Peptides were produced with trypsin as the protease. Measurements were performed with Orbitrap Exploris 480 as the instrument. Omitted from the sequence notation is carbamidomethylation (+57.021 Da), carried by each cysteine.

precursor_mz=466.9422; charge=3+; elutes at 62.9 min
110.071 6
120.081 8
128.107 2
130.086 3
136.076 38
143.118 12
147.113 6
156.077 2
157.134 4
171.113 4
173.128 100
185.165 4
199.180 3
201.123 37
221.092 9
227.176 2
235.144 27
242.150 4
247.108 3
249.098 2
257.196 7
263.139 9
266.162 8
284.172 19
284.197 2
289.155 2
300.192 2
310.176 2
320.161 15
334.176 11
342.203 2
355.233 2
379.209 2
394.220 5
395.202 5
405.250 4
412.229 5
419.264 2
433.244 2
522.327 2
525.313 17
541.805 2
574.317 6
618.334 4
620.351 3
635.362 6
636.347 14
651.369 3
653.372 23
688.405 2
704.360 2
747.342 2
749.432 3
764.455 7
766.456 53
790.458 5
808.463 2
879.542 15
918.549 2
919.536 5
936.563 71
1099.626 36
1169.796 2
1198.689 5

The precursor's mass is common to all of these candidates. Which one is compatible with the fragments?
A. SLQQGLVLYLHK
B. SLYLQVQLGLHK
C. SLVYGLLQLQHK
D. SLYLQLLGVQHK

Option C.

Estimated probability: 0.99
Peak assignments: 147.113 is y1 +K, 284.172 is y2 +H, 412.229 is y3 +Q, 525.313 is y4 +L, 653.372 is y5 +Q, 766.456 is y6 +L, 879.542 is y7 +L, 936.563 is y8 +G, 1099.626 is y9 +Y, 1198.689 is y10 +V, 201.123 is b2 +SL, 300.192 is b3 +V, 130.086 is y1-NH3, 266.162 is y2-H2O, 394.220 is y3-H2O, 395.202 is y3-NH3, 636.347 is y5-NH3, 749.432 is y6-NH3, 919.536 is y8-NH3, 541.805 is y9-NH3++, 173.128 is a2, 143.118 is internal GL-CO, 171.113 is internal GL, 199.180 is internal LL-CO, 221.092 is internal YG, 227.176 is internal LL, 235.144 is internal VY-CO, 242.150 is internal LQ, 263.139 is internal VY, 284.197 is internal GLL, 320.161 is internal VYG, 334.176 is internal YGL, 355.233 is internal LLQ, 379.209 is internal LQH, 433.244 is internal LVYG, 110.071 is imm H, 136.076 is imm Y